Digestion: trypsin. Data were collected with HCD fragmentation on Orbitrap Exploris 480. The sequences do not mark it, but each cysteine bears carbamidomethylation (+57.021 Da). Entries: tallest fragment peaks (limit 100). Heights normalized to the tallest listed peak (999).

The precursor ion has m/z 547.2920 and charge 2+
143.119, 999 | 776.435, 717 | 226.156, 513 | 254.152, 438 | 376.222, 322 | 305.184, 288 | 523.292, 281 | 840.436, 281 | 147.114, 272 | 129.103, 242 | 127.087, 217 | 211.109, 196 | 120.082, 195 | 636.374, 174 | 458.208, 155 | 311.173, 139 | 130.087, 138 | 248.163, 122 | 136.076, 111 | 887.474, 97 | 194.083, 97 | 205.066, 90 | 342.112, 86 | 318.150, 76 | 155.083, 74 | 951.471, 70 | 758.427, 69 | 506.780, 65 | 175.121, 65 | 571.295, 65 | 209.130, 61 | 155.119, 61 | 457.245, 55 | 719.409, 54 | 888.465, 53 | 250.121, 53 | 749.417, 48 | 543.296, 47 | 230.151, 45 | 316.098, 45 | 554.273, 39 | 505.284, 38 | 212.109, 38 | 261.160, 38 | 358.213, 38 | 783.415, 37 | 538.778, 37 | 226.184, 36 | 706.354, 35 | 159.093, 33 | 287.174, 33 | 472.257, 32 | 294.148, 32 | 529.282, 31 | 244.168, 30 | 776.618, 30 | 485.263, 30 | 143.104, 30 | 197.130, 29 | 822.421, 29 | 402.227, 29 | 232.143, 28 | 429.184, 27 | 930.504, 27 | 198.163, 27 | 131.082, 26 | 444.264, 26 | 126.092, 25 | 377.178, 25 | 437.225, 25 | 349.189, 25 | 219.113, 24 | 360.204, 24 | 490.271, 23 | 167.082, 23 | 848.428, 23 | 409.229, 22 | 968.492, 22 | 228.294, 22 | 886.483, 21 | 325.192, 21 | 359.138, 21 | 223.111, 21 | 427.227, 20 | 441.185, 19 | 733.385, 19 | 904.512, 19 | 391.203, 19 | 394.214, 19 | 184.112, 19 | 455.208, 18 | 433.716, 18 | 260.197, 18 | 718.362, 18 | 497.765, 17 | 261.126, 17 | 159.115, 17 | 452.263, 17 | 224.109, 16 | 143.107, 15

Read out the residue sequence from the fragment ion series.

The precursor m/z of 547.2920 at charge 2+ translates to a neutral mass of 1092.569 Da.

With water plus a proton (19.018) as the starting point, the y ladder from the C-terminus reads:
y1 147.114: +128.096 = K
y2 248.163: +101.049 = T
y3 305.184: +57.021 = G
y4 376.222: +71.038 = A
y5 523.292: +147.070 = F
y6 636.374: +113.082 = L/I
y7 783.415: +147.041 = M(+15.99)
y8 840.436: +57.021 = G
y9 968.492: +128.056 = Q
Last y -> MH+ (whole peptide): 125.08 = V with the terminal +26.02

b series | from N-terminus | start H+ (1.007):
b1 126.092: +125.085 = V with the terminal +26.02
b2 254.152: +128.060 = Q
b3 311.173: +57.021 = G
b4 458.208: +147.035 = M(+15.99)
b5 571.295: +113.087 = L/I
b6 718.362: +147.067 = F

The spectrum matches [+26.0157]-VQGM[+15.9949]LFAGTK, whose calculated mass is 1092.564 Da. Note that the steps do not separate L from I.

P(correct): 0.90
Ions assigned:
mz,ion
147.114,y_1
248.163,y_2
305.184,y_3
376.222,y_4
523.292,y_5
636.374,y_6
783.415,y_7
840.436,y_8
968.492,y_9
126.092,b_1
254.152,b_2
311.173,b_3
458.208,b_4
571.295,b_5
718.362,b_6
129.103,y_1-H2O
130.087,y_1-NH3
230.151,y_2-H2O
287.174,y_3-H2O
358.213,y_4-H2O
505.284,y_5-H2O
719.409,y_7-CH4SO
776.435,y_8-CH4SO
822.421,y_8-H2O
951.471,y_9-NH3
294.148,b_3-NH3
394.214,b_4-CH4SO
441.185,b_4-NH3
554.273,b_5-NH3
226.156,a_2
543.296,a_5
538.778,parent-NH3 2+
205.066,int GM[+15.9949]
219.113,int FA
261.126,int M[+15.9949]L
261.160,int LF
318.150,int GM[+15.9949]L
120.082,Imm-F